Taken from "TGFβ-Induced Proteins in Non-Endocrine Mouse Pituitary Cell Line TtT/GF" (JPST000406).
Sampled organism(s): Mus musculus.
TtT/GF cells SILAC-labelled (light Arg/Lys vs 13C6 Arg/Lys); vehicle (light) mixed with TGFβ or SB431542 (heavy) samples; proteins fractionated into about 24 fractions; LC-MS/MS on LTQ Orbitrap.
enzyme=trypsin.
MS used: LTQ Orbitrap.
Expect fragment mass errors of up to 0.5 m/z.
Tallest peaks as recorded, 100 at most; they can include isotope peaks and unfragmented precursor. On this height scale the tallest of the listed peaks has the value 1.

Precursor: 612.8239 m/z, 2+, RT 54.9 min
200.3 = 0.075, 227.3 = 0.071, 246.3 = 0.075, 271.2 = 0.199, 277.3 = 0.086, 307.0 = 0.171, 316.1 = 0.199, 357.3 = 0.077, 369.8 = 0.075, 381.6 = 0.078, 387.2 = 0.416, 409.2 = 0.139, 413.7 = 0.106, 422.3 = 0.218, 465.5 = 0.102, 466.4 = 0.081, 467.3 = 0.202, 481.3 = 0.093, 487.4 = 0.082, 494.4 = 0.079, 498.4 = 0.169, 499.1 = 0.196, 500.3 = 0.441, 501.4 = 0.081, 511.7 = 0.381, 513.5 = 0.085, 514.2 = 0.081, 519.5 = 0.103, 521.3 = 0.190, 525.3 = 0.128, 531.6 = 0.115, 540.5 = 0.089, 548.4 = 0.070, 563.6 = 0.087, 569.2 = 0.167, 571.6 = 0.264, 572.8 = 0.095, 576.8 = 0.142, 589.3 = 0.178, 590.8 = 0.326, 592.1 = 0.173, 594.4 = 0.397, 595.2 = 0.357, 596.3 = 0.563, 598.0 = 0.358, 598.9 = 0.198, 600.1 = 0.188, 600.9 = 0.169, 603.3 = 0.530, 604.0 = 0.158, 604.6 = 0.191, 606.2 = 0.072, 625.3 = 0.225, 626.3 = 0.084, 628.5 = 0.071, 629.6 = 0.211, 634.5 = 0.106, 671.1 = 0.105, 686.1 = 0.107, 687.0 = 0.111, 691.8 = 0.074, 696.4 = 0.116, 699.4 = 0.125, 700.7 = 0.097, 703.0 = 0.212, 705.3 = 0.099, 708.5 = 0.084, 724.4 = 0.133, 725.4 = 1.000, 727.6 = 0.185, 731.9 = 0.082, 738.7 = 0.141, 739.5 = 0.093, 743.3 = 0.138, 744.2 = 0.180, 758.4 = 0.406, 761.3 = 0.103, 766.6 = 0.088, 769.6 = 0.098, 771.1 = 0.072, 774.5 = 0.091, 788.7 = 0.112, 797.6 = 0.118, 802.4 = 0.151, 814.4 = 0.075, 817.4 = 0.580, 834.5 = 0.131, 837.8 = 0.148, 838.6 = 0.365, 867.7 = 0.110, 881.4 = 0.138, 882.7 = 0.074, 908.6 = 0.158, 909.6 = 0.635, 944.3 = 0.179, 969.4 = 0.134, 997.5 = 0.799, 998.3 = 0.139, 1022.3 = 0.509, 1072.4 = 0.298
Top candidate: AMLAIEEWQK(+6)
Certainty: 99%
Molecular formula: C49[13C]6H87N13O16S
Monoisotopic mass: 1223.6316 Da
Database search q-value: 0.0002
Protein match: EH domain-binding protein 1-like protein 1 (Ehbp1l1, Q99MS7)
Observed mass: 1223.633 Da
What each peak is: 467.3 -> y3 | 596.3 -> y4 | 725.4 -> y5 | 838.6 -> y6 | 909.6 -> y7 | 1022.3 -> y8 | 511.7 -> y8++ | 316.1 -> b3 | 387.2 -> b4 | 500.3 -> b5 | 758.4 -> b7 | 1072.4 -> b9 | 604.0 -> parent-H2O++ | 501.4 -> b5 M+1